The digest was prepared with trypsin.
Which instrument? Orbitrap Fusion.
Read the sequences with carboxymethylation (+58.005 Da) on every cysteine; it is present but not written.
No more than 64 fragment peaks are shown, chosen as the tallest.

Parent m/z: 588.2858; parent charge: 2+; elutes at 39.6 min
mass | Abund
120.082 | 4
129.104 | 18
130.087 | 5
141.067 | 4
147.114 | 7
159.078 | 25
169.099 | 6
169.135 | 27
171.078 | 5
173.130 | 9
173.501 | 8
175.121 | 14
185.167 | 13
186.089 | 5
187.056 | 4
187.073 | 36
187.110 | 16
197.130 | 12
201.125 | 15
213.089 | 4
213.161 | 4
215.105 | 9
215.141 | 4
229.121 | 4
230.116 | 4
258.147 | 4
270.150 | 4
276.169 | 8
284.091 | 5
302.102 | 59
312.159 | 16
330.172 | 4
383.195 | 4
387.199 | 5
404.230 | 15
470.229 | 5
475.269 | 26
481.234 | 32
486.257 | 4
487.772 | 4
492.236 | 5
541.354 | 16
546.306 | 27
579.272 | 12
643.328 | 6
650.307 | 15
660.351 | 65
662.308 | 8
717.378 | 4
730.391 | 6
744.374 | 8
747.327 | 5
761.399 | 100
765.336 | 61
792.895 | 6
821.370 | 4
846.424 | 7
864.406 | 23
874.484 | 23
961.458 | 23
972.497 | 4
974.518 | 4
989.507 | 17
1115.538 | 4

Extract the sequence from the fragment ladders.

Given a precursor m/z of 588.2858 and a charge of 2+, the neutral mass equals 1174.557 Da.

y ladder, starting at 19.018 for water plus a proton, read from the C-terminus:
y1 175.121: +156.103 = R
y2 276.169: +101.048 = T
y3 404.230: +128.061 = Q
y4 475.269: +71.039 = A
y5 546.306: +71.037 = A
y6 660.351: +114.045 = N
y7 761.399: +101.048 = T
y8 874.484: +113.085 = L/I
y9 989.507: +115.023 = D
Delta mass, final y ion to intact peptide (MH+): 186.06 = a gap (could be A + D, or E + G, in either order)

Stepping through the b ions from the N-terminus, beginning from a proton (1.007):
b 187.073: +186.066 = a gap (could be W, or A + D, or E + G, in either order)
b 302.102: +115.029 = D

What the steps support is [186.066 Da]DLTNAAQTR; they leave the rest open. I and L are not distinguished.

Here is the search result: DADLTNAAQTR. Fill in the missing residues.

186.066 = DA (calculated 186.064)
Calculated mass 1174.558 Da; observed 1174.557 Da.

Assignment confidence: almost certain
Annotated peaks:
159.078,a2
175.121,y1
186.089,internal-NA
187.073,b2
197.130,internal-LT-H2O
201.125,internal-DL-CO
215.141,internal-LT
229.121,internal-DL
230.116,internal-QT
276.169,y2
284.091,b3-H2O
302.102,b3
312.159,internal-DLT-H2O
330.172,internal-DLT
387.199,y3-NH3
404.230,y3
475.269,y4
486.257,y9-H2O^2
546.306,y5
643.328,y6-NH3
660.351,y6
744.374,y7-NH3
761.399,y7
874.484,y8
989.507,y9